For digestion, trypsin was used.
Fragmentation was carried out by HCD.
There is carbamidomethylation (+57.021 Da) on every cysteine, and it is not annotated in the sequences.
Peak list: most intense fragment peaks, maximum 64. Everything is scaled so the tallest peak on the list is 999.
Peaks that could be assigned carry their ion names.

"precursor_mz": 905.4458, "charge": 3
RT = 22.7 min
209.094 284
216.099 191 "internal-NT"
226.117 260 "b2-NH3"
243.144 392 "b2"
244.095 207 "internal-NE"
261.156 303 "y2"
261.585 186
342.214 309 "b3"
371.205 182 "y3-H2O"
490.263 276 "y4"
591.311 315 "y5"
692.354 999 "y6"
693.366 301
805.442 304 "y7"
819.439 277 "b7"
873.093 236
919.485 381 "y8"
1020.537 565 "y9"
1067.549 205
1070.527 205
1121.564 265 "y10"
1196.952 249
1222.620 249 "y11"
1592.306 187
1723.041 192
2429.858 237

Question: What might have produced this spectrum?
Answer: NKVSYNLNTTNENTTTNITTTQNK
How sure: secure

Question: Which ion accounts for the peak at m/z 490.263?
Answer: The peak at m/z 490.263 is y4: the last 4 residues (TQNK), charge 1+.